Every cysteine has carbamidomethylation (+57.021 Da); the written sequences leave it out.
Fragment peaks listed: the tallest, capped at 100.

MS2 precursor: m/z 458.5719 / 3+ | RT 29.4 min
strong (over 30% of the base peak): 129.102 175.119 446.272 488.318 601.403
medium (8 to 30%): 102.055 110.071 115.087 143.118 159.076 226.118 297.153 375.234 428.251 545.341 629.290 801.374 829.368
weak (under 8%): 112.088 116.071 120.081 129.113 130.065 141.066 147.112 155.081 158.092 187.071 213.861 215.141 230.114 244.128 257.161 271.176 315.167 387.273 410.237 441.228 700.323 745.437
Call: LDRDEAEVASLR
Confidence: 0.99
PTMs: none | Precursor error: -0.6 ppm | Share of listed intensity explained: 38% | Cleavages seen: 6 of 11 | Measured neutral mass: 1372.694 Da | Residues the ladder does not order: L1-E5, S10-L11
Fragment assignments: y1 175.119, y3 375.234, y4 446.272, y5 545.341, b5 629.290, b6 700.323, b7 829.368, y1-NH3 158.092, y2-NH3 271.176, a7 801.374, imm(E) 102.055, imm(R-NH3) 112.088, imm(R) 129.113

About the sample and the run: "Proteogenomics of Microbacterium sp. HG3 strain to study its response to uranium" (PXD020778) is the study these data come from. Sample species: Microbacterium sp. Experimental condition: strain: HG3. Digestion protease: trypsin. These spectra were measured on Q Exactive HF.